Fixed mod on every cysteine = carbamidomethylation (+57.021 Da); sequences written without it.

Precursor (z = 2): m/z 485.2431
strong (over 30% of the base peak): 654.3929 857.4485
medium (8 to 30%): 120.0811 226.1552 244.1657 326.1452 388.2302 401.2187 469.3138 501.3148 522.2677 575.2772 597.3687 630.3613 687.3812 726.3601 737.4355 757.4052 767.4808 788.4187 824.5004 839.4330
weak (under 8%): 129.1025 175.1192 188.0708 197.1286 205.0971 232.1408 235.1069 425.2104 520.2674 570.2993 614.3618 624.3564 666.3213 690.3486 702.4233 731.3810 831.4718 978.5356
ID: GSVSTHPVW [90%]
Modified residues: none | Monoisotopic mass: 968.4716 Da | Precursor mass error: +0.1 ppm | Backbone bonds with an ion: 4 of 8 | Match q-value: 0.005
Fragment annotation:
205.0971: y1
401.2187: y3
520.2674: y4-H2O
666.3213: b7
726.3601: y6

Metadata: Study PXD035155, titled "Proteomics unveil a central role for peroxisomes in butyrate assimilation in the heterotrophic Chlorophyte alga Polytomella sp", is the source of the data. Taxon: Polytomella sp. SAG 198.80. Conditions of this sample: strain: SAG 198.80; material: cells; medium: HAP medium with acetate (1 gC/L); time: exponential growth phase. The protein sample was treated with trypsin for digestion. The measurements were made on Q Exactive HF.